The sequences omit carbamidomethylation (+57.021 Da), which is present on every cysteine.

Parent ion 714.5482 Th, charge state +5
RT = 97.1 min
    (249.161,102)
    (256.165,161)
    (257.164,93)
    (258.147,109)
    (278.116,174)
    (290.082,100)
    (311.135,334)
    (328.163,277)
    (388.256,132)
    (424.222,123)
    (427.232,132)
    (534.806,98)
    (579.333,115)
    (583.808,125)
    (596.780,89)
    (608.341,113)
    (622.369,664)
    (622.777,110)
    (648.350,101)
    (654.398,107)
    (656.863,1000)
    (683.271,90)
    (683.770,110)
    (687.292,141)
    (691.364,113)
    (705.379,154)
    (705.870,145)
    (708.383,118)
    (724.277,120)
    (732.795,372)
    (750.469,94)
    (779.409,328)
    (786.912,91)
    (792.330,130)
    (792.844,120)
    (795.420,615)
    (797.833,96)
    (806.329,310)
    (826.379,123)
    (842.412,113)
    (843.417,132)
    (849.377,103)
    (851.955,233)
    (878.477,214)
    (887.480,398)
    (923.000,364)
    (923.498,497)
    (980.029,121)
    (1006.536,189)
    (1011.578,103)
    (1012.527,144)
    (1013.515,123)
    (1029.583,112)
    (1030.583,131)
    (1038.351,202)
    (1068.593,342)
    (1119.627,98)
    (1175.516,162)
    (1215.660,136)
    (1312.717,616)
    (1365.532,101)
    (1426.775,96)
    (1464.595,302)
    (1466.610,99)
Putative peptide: VNNVFDHFSDCEFLAALYNPFGNFKPHLQK (confident)
PTMs: only the fixed ones; Formula: C166H234N42O45S; Calculated monoisotopic mass: 3567.7034 Da; Mass error: +0.3 ppm; Explained intensity: 68%; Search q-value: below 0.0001; Protein: Tumor necrosis factor alpha-induced protein 8 (TNFAIP8, O95379); Residues: 155-184; Species: Homo sapiens; Residues whose order the peaks leave open: V1-N3, F5-H7, F8-D10, C11-E12, N23-F24, P26-H27, L28-K30
Fragment assignments:
    (249.161,102) <unassigned>
    (256.165,161) <internal LAA>
    (257.164,93) <y2-H2O>
    (258.147,109) <y2-NH3>
    (278.116,174) <internal YN>
    (290.082,100) <internal CE>
    (311.135,334) <b3-NH3>
    (328.163,277) <b3>
    (388.256,132) <y3>
    (424.222,123) <unassigned>
    (427.232,132) <b4>
    (534.806,98) <y9++>
    (579.333,115) <unassigned>
    (583.808,125) <unassigned>
    (596.780,89) <unassigned>
    (608.341,113) <y10++>
    (622.369,664) <y5>
    (622.777,110) <unassigned>
    (648.350,101) <y11-NH3++>
    (654.398,107) <unassigned>
    (656.863,1000) <y11++>
    (683.271,90) <unassigned>
    (683.770,110) <unassigned>
    (687.292,141) <unassigned>
    (691.364,113) <unassigned>
    (705.379,154) <y12-NH3++>
    (705.870,145) <unassigned>
    (708.383,118) <unassigned>
    (724.277,120) <b12-NH3++>
    (732.795,372) <b12++>
    (750.469,94) <y6>
    (779.409,328) <unassigned>
    (786.912,91) <y13-NH3++>
    (792.330,130) <unassigned>
    (792.844,120) <unassigned>
    (795.420,615) <y13++>
    (797.833,96) <unassigned>
    (806.329,310) <b13++>
    (826.379,123) <b7>
    (842.412,113) <unassigned>
    (843.417,132) <unassigned>
    (849.377,103) <unassigned>
    (851.955,233) <y14++>
    (878.477,214) <unassigned>
    (887.480,398) <y15++>
    (923.000,364) <y16++>
    (923.498,497) <y16++ iso1>
    (980.029,121) <unassigned>
    (1006.536,189) <unassigned>
    (1011.578,103) <y8>
    (1012.527,144) <unassigned>
    (1013.515,123) <unassigned>
    (1029.583,112) <unassigned>
    (1030.583,131) <unassigned>
    (1038.351,202) <unassigned>
    (1068.593,342) <y9>
    (1119.627,98) <unassigned>
    (1175.516,162) <b10>
    (1215.660,136) <y10>
    (1312.717,616) <y11>
    (1365.532,101) <unassigned>
    (1426.775,96) <y12>
    (1464.595,302) <b12>
    (1466.610,99) <unassigned>

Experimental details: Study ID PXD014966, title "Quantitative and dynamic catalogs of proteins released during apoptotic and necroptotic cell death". The sample analysed here came from Homo sapiens. Sample details: treatment: vehicle (DMSO); time: 7 h; method: label-free. Cleavage enzyme: trypsin. The data were collected using HCD fragmentation.